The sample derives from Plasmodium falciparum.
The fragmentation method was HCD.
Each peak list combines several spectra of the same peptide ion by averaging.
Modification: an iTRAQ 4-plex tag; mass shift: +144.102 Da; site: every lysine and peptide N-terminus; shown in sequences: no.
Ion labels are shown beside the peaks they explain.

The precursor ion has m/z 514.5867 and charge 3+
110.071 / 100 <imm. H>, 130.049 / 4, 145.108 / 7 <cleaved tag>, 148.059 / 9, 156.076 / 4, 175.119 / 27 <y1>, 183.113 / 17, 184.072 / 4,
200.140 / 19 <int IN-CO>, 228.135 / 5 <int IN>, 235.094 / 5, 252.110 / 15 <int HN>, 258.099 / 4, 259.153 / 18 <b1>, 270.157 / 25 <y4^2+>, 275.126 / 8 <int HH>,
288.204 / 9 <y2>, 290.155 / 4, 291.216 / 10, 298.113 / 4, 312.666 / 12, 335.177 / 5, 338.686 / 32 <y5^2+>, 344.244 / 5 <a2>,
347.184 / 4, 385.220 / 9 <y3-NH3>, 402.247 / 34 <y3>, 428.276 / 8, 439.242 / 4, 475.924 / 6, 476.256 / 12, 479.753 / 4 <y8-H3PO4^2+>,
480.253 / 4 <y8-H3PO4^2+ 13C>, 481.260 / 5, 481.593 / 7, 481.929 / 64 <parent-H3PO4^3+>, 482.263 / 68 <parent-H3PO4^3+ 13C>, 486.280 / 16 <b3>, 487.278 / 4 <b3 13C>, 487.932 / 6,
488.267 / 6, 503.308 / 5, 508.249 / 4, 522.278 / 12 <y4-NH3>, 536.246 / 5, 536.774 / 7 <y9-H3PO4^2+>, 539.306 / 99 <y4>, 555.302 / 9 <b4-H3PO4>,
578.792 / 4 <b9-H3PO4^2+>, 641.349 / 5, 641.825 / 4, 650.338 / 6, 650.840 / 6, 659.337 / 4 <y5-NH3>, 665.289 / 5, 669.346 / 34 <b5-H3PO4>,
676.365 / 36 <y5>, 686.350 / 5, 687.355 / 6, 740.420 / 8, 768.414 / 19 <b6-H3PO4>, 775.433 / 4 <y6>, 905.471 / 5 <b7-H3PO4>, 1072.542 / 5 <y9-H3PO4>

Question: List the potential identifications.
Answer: NINS(+79.97)NVHHNLR
ID confidence: 99%

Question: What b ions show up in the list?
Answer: b1 and b3.

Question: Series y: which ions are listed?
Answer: y1, y2, y3, y4, y5 and y6.

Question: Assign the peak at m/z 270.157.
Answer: m/z 270.157 is identified as y4^2+, representing the last 4 residues (HNLR), charge 2+.